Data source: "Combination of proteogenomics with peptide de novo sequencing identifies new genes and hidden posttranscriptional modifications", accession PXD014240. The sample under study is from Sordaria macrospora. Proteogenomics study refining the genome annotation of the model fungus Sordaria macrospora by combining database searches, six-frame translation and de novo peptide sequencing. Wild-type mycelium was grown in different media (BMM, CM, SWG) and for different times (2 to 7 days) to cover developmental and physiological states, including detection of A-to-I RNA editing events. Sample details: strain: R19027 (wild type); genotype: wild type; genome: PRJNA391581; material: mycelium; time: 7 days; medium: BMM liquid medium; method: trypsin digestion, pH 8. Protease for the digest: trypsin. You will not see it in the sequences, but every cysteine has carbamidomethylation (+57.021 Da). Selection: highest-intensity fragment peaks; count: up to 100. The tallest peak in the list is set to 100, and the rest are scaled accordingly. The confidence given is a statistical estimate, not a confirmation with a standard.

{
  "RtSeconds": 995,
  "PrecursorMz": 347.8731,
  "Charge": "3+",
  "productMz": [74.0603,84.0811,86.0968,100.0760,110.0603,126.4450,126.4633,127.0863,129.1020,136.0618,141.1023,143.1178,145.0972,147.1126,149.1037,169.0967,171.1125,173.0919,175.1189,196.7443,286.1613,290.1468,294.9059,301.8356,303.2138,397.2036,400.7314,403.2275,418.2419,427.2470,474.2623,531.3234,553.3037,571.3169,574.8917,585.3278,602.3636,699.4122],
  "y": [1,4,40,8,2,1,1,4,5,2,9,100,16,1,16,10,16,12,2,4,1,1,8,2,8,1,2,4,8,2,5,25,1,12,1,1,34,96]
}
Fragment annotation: y1^2+ 74.0603, immonium K-NH3 84.0811, immonium L/I 86.0968, y1-H2O 129.1020, internal PA-CO 141.1023, a2 143.1178, internal AT-CO 145.0972, y1 147.1126, internal PA 169.0967, b2 171.1125, internal AT 173.0919, y2 303.2138, y7^2+ 400.7314, y3 418.2419, y8-H2O^2+ 427.2470, y4 531.3234, y5-NH3 585.3278, y5 602.3636, y6 699.4122
Shortlist:
  GIATPALDRK: 0.99
Modified residues: none | Molecular formula: C45H80N14O14 | Error: -0.4 ppm | Share of listed intensity explained: 84% | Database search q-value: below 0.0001 | Protein match: V-type proton ATPase catalytic subunit A (SMACR_07533, A0A8S8ZUJ3) | Protein positions: 341-350 | Precursor neutral mass: 1040.597 Da | Order taken from the database: G1-I2